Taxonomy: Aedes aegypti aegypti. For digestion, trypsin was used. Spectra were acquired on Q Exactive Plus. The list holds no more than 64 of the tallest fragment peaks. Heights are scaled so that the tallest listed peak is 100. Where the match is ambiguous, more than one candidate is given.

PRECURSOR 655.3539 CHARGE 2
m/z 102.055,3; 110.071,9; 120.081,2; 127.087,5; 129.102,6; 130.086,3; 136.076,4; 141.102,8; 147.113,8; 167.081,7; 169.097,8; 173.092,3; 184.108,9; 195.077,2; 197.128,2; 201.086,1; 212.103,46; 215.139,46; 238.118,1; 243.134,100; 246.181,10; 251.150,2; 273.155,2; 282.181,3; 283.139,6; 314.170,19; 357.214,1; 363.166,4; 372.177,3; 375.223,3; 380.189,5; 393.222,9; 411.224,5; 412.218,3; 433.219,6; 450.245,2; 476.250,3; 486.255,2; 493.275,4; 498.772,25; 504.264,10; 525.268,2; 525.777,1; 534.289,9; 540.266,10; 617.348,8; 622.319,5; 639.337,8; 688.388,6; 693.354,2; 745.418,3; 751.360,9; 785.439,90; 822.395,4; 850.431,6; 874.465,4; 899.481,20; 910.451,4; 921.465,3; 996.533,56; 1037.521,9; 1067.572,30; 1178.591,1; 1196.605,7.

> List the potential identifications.
1) IEAPNPALEEVK, 0.99

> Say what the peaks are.
| m/z | ion |
|---|---|
| 102.055 | imm E |
| 129.102 | y1-18 |
| 130.086 | y1-17 |
| 141.102 | AP-28 internal |
| 147.113 | y1 |
| 169.097 | AP internal |
| 173.092 | EA-28 internal |
| 184.108 | PN-28 internal |
| 201.086 | EA internal |
| 212.103 | PN internal |
| 215.139 | a2 |
| 243.134 | b2 |
| 246.181 | y2 |
| 282.181 | PAL internal |
| 283.139 | APN internal |
| 314.170 | b3 |
| 357.214 | y3-18 |
| 372.177 | LEE internal |
| 375.223 | y3 |
| 380.189 | APNP internal |
| 393.222 | y7^2+ |
| 411.224 | b4 |
| 450.245 | y8^2+ |
| 486.255 | y4-18 |
| 493.275 | PNPAL internal |
| 498.772 | y9^2+ |
| 504.264 | y4 |
| 525.268 | b5 |
| 525.777 | y10-17^2+ |
| 534.289 | y10^2+ |
| 540.266 | PALEE internal |
| 617.348 | y5 |
| 622.319 | b6 |
| 639.337 | PALEEV internal |
| 688.388 | y6 |
| 693.354 | b7 |
| 785.439 | y7 |
| 899.481 | y8 |
| 996.533 | y9 |
| 1067.572 | y10 |
| 1196.605 | y11 |

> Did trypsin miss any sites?
None present.